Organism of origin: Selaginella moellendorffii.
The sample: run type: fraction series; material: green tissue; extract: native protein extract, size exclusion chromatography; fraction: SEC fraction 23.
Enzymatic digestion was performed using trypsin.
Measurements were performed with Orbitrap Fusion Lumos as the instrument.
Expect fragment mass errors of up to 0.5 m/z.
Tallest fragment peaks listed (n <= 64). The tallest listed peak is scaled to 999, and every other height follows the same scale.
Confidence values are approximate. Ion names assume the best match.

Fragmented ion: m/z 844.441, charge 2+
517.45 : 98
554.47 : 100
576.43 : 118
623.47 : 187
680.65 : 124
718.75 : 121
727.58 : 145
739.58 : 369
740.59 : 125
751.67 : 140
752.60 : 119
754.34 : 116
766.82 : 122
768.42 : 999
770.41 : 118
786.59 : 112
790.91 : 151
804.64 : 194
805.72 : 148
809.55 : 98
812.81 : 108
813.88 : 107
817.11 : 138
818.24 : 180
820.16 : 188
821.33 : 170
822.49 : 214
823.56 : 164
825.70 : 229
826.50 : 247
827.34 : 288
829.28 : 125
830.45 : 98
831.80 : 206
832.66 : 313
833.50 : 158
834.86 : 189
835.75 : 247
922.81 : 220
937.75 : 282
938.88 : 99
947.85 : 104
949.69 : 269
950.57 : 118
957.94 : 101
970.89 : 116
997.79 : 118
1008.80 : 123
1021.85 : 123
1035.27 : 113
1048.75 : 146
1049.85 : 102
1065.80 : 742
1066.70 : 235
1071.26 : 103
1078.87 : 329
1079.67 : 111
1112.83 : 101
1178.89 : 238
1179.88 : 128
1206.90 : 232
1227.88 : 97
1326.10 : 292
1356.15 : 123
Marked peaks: 576.43 (y5); 623.47 (b5); 727.58 (y12 2+); 739.58 (y6); 740.59 (y6 iso1); 751.67 (b6); 832.66 (b7-H2O); 833.50 (b7-H2O iso1); 835.75 (precursor-H2O 2+); 937.75 (y8); 938.88 (y8 iso1); 949.69 (b8); 950.57 (b8 iso1); 1048.75 (y9-NH3); 1049.85 (y9-NH3 iso1); 1065.80 (y9); 1066.70 (y9 iso1); 1112.83 (b9); 1178.89 (y10); 1179.88 (y10 iso1); 1227.88 (b10)
Putative peptide: YAQFIQVVYDSLNK (prob. 0.99)
Mods: none | Molecular formula: C79H118N18O23 | Monoisotopic mass: 1686.8617 Da | Intensity explained: 37% | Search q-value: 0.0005 | Measured neutral mass: 1686.867 Da